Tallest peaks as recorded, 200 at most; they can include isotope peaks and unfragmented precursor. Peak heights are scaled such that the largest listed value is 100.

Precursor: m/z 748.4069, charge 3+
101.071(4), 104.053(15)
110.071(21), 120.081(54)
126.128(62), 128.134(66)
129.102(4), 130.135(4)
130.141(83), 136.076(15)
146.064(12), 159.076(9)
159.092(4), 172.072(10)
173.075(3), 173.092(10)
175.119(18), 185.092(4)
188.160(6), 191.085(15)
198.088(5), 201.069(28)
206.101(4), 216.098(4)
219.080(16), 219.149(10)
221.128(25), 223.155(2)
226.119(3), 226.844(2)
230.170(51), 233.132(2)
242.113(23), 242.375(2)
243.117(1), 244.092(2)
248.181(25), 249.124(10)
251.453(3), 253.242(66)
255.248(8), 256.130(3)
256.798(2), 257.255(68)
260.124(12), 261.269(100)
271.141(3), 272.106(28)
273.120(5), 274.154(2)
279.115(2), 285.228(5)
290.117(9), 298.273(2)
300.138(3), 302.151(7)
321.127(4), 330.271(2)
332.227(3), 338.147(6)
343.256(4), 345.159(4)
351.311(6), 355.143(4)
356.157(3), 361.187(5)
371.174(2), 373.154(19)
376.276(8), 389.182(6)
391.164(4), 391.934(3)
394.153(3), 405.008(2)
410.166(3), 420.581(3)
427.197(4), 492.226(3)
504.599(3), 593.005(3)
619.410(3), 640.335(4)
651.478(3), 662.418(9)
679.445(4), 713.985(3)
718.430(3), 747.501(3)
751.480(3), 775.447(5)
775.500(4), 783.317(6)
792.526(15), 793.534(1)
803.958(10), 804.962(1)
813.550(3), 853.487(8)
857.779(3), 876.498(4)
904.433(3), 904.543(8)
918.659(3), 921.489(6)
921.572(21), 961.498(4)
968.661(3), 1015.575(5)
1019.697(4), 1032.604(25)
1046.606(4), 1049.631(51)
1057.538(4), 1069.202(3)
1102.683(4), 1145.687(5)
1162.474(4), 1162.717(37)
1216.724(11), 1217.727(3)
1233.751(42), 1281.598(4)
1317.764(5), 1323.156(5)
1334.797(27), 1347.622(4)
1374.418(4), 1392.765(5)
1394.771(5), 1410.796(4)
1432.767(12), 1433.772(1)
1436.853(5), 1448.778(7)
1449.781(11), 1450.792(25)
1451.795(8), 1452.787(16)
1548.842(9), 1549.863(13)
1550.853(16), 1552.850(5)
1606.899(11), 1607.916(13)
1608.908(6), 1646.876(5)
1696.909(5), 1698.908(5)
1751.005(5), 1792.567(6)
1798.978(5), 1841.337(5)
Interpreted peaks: 175.119 is y1 +R, 679.445 is y3 +FK(tmt), 792.526 is y4 +L, 921.572 is y5 +E, 1049.631 is y6 +Q, 1162.717 is y7 +I, 1233.751 is y8 +A, 1334.797 is y9 +T, 718.430 is y10^2 +T, 775.447 is y11^2 +N, 1606.899 is y12 +G, 803.958 is y12^2, 853.487 is y13^2 +V, 219.080 is b2 +MS, 290.117 is b3 +A, 391.164 is b4 +T, 662.418 is y3-NH3, 775.500 is y4-NH3, 904.543 is y5-NH3, 1032.604 is y6-NH3, 1145.687 is y7-NH3, 1216.724 is y8-NH3, 1317.764 is y9-NH3, 201.069 is b2-H2O, 272.106 is b3-H2O, 373.154 is b4-H2O, 191.085 is a2, 242.113 is internal-SAT-H2O, 260.124 is internal-SAT, 271.141 is internal-VGN, 273.120 is internal-GNT, 101.071 is immonium Q, 104.053 is immonium M, 120.081 is immonium F, 230.170 is whole tag, 126.128 is reporter, 128.134 is reporter, 130.135 is reporter, 130.141 is reporter, 243.117 is internal-SAT-H2O iso1, 793.534 is y4 iso1, 1217.727 is y8-NH3 iso1, 1607.916 is y12 iso1, 1608.908 is y12 iso2
Ranked matches:
1. MSATFVGNTTAIQELFK(tmt)R, firm, 99%
Chemical formula: C97[13C]4H164N25[15N]O29S; Intensity explained: 51%; Cleavages seen: 15 of 17; Source protein: Tubulin beta chain (MGAL_10B069054, A0A8B6BWE2); Protein positions: 363-380; Taxon: Mytilus galloprovincialis; Observed mass: 2242.199 Da; Order taken from the database: M1-S2, F16-K17

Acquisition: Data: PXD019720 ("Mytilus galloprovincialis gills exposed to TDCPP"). The sample analysed here came from Mytilus galloprovincialis. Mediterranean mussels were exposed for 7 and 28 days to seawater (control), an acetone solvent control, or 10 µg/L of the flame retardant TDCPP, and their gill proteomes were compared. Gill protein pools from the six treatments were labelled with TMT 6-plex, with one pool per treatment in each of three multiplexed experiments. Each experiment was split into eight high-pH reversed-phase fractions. Proteolytic enzyme: trypsin. The experiment used LTQ Orbitrap Elite as its mass spectrometer.